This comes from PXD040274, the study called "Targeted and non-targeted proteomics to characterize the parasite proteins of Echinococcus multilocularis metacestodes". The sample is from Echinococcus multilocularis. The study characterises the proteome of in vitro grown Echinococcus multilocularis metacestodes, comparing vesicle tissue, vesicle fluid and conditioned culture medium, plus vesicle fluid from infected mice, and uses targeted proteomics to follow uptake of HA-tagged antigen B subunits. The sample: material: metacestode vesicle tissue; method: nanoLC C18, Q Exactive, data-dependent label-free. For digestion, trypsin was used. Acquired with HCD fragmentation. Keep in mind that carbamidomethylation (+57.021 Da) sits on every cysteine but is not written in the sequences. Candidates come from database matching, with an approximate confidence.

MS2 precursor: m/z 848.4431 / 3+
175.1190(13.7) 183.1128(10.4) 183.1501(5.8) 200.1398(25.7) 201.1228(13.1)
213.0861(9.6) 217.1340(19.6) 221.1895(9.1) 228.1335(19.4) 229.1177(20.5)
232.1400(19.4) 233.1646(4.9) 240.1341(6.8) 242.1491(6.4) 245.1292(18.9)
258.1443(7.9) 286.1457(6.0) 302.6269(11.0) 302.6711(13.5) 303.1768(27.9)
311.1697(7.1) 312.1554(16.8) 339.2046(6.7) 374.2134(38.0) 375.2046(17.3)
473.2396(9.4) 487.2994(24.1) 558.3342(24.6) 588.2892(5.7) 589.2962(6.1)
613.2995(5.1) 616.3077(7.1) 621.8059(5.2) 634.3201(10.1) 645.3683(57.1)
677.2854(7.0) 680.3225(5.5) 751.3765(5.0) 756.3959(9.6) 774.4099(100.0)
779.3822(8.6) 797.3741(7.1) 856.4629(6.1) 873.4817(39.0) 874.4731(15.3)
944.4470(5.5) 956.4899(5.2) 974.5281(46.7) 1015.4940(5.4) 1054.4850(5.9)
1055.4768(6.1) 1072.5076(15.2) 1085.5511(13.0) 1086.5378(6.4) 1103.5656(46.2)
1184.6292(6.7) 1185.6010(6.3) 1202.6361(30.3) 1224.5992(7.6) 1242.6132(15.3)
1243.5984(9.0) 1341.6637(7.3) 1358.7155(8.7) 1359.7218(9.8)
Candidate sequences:
1. VGTAYAAYFAGLGVVETVESALAAGR [very strong, 99%]
Elemental formula: C115H179N29O36
Monoisotopic mass: 2542.3068 Da
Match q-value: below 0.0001
Protein: Alpha glucosidase (EmuJ_000494800, A0A068Y5X0)
Protein positions: 513-538
Organism: Echinococcus multilocularis
Peaks accounted for: 175.1190 (y(1)) | 183.1128 (internal-TV-18) | 201.1228 (internal-TV) | 228.1335 (internal-GLG) | 229.1177 (internal-VE) | 232.1400 (y(2)) | 240.1341 (b(3)-18) | 242.1491 (internal-AGL) | 258.1443 (b(3)) | 286.1457 (y(3)-17) | 303.1768 (y(3)) | 311.1697 (b(4)-18) | 374.2134 (y(4)) | 487.2994 (y(5)) | 558.3342 (y(6)) | 616.3077 (b(7)-18) | 634.3201 (b(7)) | 645.3683 (y(7)) | 756.3959 (y(8)-18) | 774.4099 (y(8)) | 779.3822 (b(8)-18) | 797.3741 (b(8)) | 856.4629 (y(9)-17) | 873.4817 (y(9)) | 944.4470 (b(9)) | 974.5281 (y(10)) | 1015.4940 (b(10)) | 1054.4850 (b(11)-18) | 1072.5076 (b(11)) | 1085.5511 (y(11)-18) | 1086.5378 (y(11)-17) | 1103.5656 (y(11)) | 1184.6292 (y(12)-18) | 1185.6010 (b(12)) | 1202.6361 (y(12)) | 1224.5992 (b(13)-18) | 1242.6132 (b(13)) | 1341.6637 (b(14)) | 1358.7155 (y(14)) | 1359.7218 (y(14) iso1)